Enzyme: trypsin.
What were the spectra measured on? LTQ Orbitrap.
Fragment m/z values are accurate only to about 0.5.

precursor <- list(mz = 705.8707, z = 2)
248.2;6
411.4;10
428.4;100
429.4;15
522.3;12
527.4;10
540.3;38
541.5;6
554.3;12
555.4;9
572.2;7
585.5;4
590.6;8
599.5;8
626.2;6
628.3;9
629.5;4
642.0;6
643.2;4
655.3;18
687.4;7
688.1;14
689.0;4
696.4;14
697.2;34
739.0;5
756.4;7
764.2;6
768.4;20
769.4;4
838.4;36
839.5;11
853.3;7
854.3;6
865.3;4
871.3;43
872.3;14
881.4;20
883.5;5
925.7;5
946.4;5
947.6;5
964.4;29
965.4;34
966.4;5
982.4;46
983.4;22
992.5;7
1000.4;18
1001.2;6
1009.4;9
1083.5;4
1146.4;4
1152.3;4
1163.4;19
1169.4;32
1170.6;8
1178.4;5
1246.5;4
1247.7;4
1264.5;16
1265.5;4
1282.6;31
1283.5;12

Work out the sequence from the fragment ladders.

Given a precursor m/z of 705.8707 and a charge of 2+, the neutral mass equals 1409.727 Da.

y ladder, read from the C-terminal end, beginning with water plus a proton (19.018):
y2 248.2: +229.2 = a gap that may be D + N, or K/Q + T (this step gives no order)
y4 540.3: +292.1 = a gap that may be E + Y (this step gives no order)
y5 655.3: +115.0 = D
y6 768.4: +113.1 = L/I
y7 881.4: +113.0 = L/I
y8 1009.4: +128.0 = K/Q
y9 1169.4: +160.0 = C(+57.02)
y10 1282.6: +113.2 = L/I
Final y -> MH+: 128.1 = K/Q

b series, reading in from the N-terminus, initial value a proton (1.007):
b(n) 643.2: +642.2 = an unresolved gap
b(n) 756.4: +113.2 = L/I
b(n) 871.3: +114.9 = D
b(n) 1000.4: +129.1 = E
b(n) 1163.4: +163.0 = Y
b(n) 1264.5: +101.1 = T
The last b ion falls 128.2 short of MH+ minus water, which corresponds to K/Q

Matched peptide: KLC[Carbamidomethyl]QLLDEYTK. Calculated mass: 1409.722 Da. The ladders do not distinguish L from I or K from Q.

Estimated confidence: 99%
Fragment matches: 248.2 is y2 | 540.3 is y4 | 541.5 is y4 13C | 626.2 is b5-NH3 | 643.2 is b5 | 655.3 is y5 | 697.2 is p-H2O 2+ | 756.4 is b6 | 768.4 is y6 | 769.4 is y6 13C | 853.3 is b7-H2O | 871.3 is b7 | 872.3 is b7 13C | 881.4 is y7 | 982.4 is b8-H2O | 1000.4 is b8 | 1001.2 is b8 13C | 1009.4 is y8 | 1146.4 is b9-NH3 | 1163.4 is b9 | 1169.4 is y9 | 1170.6 is y9 13C | 1246.5 is b10-H2O | 1264.5 is b10 | 1282.6 is y10 | 1283.5 is y10 13C